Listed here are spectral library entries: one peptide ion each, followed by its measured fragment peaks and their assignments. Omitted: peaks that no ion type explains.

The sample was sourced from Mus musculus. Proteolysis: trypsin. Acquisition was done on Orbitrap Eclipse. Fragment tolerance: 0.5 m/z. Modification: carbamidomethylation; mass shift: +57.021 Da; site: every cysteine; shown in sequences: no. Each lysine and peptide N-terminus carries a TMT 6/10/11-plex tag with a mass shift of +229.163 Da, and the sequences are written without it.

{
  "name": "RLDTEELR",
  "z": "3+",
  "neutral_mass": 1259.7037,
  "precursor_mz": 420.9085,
  "peaks": {"288.14": [0.56, "y_2"], "307.69": [1.00, "b_3 2+"], "358.16": [0.25, "b_4 2+ or a_1"], "417.15": [0.19, "y_3"], "482.35": [0.17, "b_2-NH3"], "487.22": [0.36, "b_6 2+"], "546.36": [0.15, "y_4"], "614.44": [0.08, "b_3"], "647.29": [0.30, "y_5"], "648.09": [0.10, "y_5 isotope"], "715.32": [0.05, "b_4"], "762.36": [0.06, "y_6"], "875.39": [0.07, "y_7"], "973.44": [0.08, "b_6"], "974.46": [0.04, "b_6 isotope"]}
}
Confidence in the match: 0.99

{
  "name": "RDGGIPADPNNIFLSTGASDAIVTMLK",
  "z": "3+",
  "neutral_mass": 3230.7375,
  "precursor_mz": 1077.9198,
  "peaks": {"376.27": [0.24, "y_1"], "377.30": [0.07, "y_1 isotope"], "386.23": [0.05, "b_1"], "413.24": [0.06, "b_6 2+"], "448.87": [0.05, "b_7 2+"], "489.35": [0.16, "y_2"], "490.34": [0.04, "y_2 isotope"], "501.26": [0.07, "b_2"], "506.56": [1.00, "b_8 2+"], "541.22": [0.03, "b_3-NH3"], "554.87": [0.05, "b_9 2+"], "615.49": [0.12, "b_4"], "620.42": [0.12, "y_3"], "668.80": [0.14, "b_11 2+"], "700.45": [0.24, "a_5"], "711.40": [0.19, "b_5-NH3"], "721.46": [0.19, "y_4"], "722.49": [0.09, "y_4 isotope"], "725.46": [0.07, "b_12 2+"], "728.34": [0.15, "b_5"], "820.54": [0.17, "y_5"], "821.49": [0.06, "y_5 isotope"], "933.56": [0.04, "y_6"], "939.50": [0.09, "y_16-H2O 2+"], "994.53": [0.08, "b_8-NH3"], "995.44": [0.06, "b_8-NH3 isotope"], "1004.62": [0.04, "y_7"], "1011.55": [0.54, "b_8"], "1012.53": [0.33, "b_8 isotope"], "1336.65": [0.05, "b_11"]}
}
Confidence in the match: 0.99

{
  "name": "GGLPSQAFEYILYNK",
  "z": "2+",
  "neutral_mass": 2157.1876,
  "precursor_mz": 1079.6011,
  "peaks": {"259.28": [0.07, "a_1"], "287.18": [0.17, "b_1"], "316.23": [0.17, "a_2"], "344.25": [0.77, "b_2"], "376.29": [0.35, "y_1"], "429.36": [1.00, "a_3"], "457.33": [0.84, "b_3"], "458.31": [0.08, "b_3 isotope"], "473.21": [0.07, "y_2-NH3"], "490.37": [0.28, "y_2"], "554.35": [0.05, "b_4"], "623.39": [0.04, "b_5-H2O"], "641.54": [0.17, "b_5"], "653.40": [0.43, "y_3"], "654.38": [0.05, "y_3 isotope"], "660.33": [0.13, "y_8 2+"], "741.47": [0.10, "a_6"], "751.40": [0.05, "b_6-H2O"], "766.47": [0.37, "y_4"], "767.43": [0.05, "y_4 isotope"], "769.44": [0.30, "b_6"], "770.31": [0.04, "b_6 isotope"], "823.42": [0.10, "b_7-NH3"], "840.48": [0.30, "b_7"], "841.49": [0.04, "b_7 isotope"], "879.51": [0.16, "y_5"], "880.31": [0.06, "y_5 isotope"], "959.47": [0.08, "a_8"], "987.61": [0.22, "b_8"], "1042.58": [0.23, "y_6"], "1088.58": [0.09, "a_9"], "1116.57": [0.40, "b_9"], "1117.63": [0.08, "b_9 isotope"], "1171.61": [0.09, "y_7"], "1251.66": [0.11, "a_10"], "1279.62": [0.26, "b_10"], "1280.58": [0.07, "b_10 isotope"], "1318.68": [0.09, "y_8"], "1389.71": [0.07, "y_9"], "1392.71": [0.17, "b_11"], "1393.61": [0.05, "b_11 isotope"]}
}
Confidence in the match: 0.99

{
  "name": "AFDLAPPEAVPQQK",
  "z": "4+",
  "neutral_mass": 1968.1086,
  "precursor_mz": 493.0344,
  "peaks": {"273.27": [0.06, "a_1"], "301.21": [0.10, "b_1"], "365.36": [0.32, "y_4 2+"], "376.30": [0.39, "y_1"], "377.30": [0.09, "y_1 isotope"], "448.38": [0.08, "b_2"], "487.41": [0.10, "y_2-NH3"], "504.35": [0.35, "y_2"], "505.36": [0.09, "y_2 isotope"], "563.35": [1.00, "b_3 or y_8 2+"], "612.13": [0.19, "y_9 2+ or b_10-H2O 2+"], "615.43": [0.20, "y_3-NH3"], "632.42": [0.08, "y_3"], "648.45": [0.04, "a_4"], "676.44": [0.61, "b_4"], "677.60": [0.32, "b_4 isotope"], "719.47": [0.09, "a_5"], "729.45": [0.47, "y_4"], "730.62": [0.27, "y_4 isotope"], "747.48": [0.49, "b_5"], "828.45": [0.03, "y_5"], "899.55": [0.02, "y_6"], "900.59": [0.02, "y_6 isotope"]}
}
Confidence in the match: 0.99

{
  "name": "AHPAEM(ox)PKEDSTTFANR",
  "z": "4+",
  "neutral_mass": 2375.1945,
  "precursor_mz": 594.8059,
  "peaks": {"490.18": [0.12, "b_7 2+ or y_4-NH3"], "547.61": [1.00, "y_12 3+"], "608.36": [0.22, "y_5"], "884.88": [0.09, "b_12 2+"]}
}
Confidence in the match: 0.90